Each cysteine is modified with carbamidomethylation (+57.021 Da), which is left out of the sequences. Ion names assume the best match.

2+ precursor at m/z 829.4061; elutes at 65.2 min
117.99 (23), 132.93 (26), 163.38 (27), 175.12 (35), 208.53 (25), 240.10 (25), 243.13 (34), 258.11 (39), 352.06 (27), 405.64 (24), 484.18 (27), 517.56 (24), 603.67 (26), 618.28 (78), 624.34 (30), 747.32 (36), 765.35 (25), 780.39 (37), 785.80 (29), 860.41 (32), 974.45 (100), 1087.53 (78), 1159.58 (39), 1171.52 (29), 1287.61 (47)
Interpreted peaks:
y1	175.12
y6	618.28
y7	747.32
y8	860.41
y9	974.45
y10	1087.53
y12	1287.61
b2	243.13
b7-H2O	780.39
internal-EQ-H2O	240.10
internal-EQ	258.11
Peptide matches:
1. LEQEALNLEGAEEGR - 0.99
PTMs: none; Molecular formula: C68H112N20O28; Monoisotopic mass: 1656.7955 Da; Matched intensity: 59%; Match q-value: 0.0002; Protein: Myosin-9 (MYH9, A0A671YDP7); Taxon: Sparus aurata

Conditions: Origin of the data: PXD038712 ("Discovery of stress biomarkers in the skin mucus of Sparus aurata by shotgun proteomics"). The biological material was derived from Sparus aurata. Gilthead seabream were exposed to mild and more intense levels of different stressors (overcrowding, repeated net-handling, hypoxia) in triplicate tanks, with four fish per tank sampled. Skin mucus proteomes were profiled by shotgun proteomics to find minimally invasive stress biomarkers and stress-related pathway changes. Cleaved with trypsin. Measurements were performed with Q Exactive as the instrument.